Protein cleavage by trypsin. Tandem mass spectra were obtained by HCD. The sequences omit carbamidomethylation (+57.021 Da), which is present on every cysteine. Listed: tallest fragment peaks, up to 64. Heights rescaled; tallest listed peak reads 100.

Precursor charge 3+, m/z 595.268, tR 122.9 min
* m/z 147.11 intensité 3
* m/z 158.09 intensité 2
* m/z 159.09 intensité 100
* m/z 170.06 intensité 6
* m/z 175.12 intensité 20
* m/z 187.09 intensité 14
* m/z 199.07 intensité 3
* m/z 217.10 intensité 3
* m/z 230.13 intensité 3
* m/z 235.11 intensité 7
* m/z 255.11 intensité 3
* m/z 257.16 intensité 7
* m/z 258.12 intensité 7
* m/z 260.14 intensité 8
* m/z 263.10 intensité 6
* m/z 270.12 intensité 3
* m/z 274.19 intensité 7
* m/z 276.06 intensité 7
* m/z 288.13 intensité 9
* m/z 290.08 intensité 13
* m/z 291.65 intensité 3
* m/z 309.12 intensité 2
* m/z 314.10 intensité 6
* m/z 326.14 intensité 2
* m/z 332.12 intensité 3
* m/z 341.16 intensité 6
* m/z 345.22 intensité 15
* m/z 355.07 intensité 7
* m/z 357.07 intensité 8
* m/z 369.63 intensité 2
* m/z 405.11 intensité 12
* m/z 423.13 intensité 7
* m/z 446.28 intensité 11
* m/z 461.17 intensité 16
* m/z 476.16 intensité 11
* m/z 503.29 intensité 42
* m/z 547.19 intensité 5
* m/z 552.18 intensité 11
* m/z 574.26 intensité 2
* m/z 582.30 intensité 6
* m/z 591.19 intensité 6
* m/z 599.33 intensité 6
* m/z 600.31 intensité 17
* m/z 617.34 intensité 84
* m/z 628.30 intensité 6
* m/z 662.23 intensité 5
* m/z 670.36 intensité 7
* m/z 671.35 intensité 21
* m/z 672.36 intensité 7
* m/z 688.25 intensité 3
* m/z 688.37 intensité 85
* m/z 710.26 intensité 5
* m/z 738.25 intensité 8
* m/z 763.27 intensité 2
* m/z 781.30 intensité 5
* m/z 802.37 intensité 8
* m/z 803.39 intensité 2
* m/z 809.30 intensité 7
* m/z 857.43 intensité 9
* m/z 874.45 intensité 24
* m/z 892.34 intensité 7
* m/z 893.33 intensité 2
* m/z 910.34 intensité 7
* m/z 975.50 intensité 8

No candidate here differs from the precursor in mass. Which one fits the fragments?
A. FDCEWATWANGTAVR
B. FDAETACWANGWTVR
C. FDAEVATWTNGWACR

A
In terms of matched b and y ions, the counts are 15 for A, 3 for B and 2 for C.

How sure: 99%
Labelled peaks: y1 (175.12); y2 (274.19); y3 (345.22); y4 (446.28); y5 (503.29); y6 (617.34); y7 (688.37); y8 (874.45); y9 (975.50); b2 (263.10); b3 (423.13); b4 (552.18); b5 (738.25); b6 (809.30); b7 (910.34); y1-NH3 (158.09); y2-NH3 (257.16); y6-H2O (599.33); y6-NH3 (600.31); y7-H2O (670.36); y7-NH3 (671.35); y8-NH3 (857.43); b7-H2O (892.34); a2 (235.11); a5 (710.26); int(WA-CO) (230.13); int(WA) (258.12); int(TW-CO) (260.14); int(TW-H2O) (270.12); int(DC) (276.06); int(TW) (288.13); int(CE) (290.08); int(DCE) (405.11); int(CEW) (476.16); int(CEWA) (547.19); int(DCEW) (591.19); immonium W (159.09)